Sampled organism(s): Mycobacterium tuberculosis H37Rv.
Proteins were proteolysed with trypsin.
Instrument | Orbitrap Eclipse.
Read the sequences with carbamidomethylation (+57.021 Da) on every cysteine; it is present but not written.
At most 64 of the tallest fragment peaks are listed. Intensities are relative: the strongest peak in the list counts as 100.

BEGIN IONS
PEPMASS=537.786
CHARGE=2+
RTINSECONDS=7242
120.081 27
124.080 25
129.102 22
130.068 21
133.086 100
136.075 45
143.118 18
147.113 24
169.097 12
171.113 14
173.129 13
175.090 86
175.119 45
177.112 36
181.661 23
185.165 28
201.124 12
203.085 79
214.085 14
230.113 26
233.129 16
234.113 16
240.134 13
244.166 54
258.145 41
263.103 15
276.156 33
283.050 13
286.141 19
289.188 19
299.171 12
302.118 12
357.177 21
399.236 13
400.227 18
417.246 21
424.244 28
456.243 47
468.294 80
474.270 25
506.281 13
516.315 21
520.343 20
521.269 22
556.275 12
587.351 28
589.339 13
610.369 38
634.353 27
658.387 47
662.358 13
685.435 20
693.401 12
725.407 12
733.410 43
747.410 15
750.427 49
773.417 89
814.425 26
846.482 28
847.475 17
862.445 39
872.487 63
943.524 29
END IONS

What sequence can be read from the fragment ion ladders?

Neutral mass 1073.557 Da (precursor m/z 537.786, 2+).

y ions read from the C-terminal end; the starting point is water plus a proton (19.018):
y1 147.113: +128.095 = K
y3 289.188: +142.075 = a mass that would fit A + A
y4 417.246: +128.058 = Q
y5 516.315: +99.069 = V
y6 587.351: +71.036 = A
y7 658.387: +71.036 = A
y8 773.417: +115.030 = D
y9 872.487: +99.070 = V
y10 943.524: +71.037 = A
Interval from the last y ion to the full peptide (MH+): 131.04 = M

Result: MAVDAAVQ<142.075>K, incomplete where a mass is shown.

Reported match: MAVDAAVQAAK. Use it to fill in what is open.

142.075: AA, 142.074 by calculation
Whole peptide: calculated 1073.554 Da, measured 1073.557.

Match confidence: confident, 99%
Marked peaks:
- y1, 147.113
- y3, 289.188
- y4, 417.246
- y5, 516.315
- y6, 587.351
- y7, 658.387
- y8, 773.417
- y9, 872.487
- y10, 943.524
- b2, 203.085
- y1-18, 129.102
- y2-17, 201.124
- y4-18, 399.236
- a2, 175.090
- internal AVD, 286.141
- internal AVQ, 299.171
- internal AVDA, 357.177